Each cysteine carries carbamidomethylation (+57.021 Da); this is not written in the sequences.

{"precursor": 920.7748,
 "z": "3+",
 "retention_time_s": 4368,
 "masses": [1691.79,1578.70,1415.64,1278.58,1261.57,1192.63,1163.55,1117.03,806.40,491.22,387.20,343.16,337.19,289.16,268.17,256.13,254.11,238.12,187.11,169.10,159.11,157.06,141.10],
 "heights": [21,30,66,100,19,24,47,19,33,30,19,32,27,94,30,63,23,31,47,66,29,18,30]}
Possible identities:
- VSSSPAPAVSWLYHN[+0.9840]EEVTTISDNR, 0.90
Modifications: deamidation on N15; Bond coverage: 9 of 24; Source protein: Neural cell adhesion molecule 2 (NCAM2, O15394); Residues the ladder does not order: V1-S2, S3-W11, E16-V18, T19-I21, S22-D23, N24-R25
Assigned peaks: 159.11 a2; 169.10 b2-H2O; 187.11 b2; 256.13 b3-H2O; 268.17 int(PAV); 289.16 y2; 337.19 int(PAPA); 343.16 b4-H2O; 387.20 int(SWL); 491.22 y4; 806.40 y7; 1163.55 y10; 1278.58 y11; 1415.64 y12; 1578.70 y13; 1691.79 y14

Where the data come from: Biological source: Homo sapiens. The sample: clinical group: histologically normal; time: adult; material: frontal cortex; extract: SDS-PAGE gel protein fractionation; method: gel fractionation, LTQ Orbitrap Elite; fraction: 07. The protease here was trypsin. Method used for fragmentation: HCD.